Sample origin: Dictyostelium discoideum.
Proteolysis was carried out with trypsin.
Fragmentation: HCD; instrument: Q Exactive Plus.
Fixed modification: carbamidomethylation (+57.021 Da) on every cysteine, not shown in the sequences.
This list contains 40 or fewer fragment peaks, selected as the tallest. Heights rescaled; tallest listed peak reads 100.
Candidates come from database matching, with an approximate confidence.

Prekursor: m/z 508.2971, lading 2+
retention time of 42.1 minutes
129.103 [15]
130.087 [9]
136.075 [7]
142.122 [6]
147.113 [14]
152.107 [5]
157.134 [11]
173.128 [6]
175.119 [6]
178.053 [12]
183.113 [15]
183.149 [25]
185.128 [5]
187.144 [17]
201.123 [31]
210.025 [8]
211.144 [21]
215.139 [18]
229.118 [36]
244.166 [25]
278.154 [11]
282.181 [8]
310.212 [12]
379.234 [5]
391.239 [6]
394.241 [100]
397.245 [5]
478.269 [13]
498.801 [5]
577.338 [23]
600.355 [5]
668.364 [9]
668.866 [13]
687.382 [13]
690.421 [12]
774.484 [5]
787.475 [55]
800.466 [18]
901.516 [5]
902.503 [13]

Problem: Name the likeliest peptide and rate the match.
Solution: IDPLVSLMK
Confidence: 0.99

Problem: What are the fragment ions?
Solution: y7²⁺ = 394.241, y7 = 787.475, b2 = 229.118, a2 = 201.123, internal PL-CO = 183.149, y5 = 577.338, internal PL = 211.144, y1-H2O = 129.103, y1 = 147.113, y4 = 478.269, y8 = 902.503, y6 = 690.421, internal PLV = 310.212, y2 = 278.154, y1-NH3 = 130.087, y3 = 391.239, internal PLVS = 397.245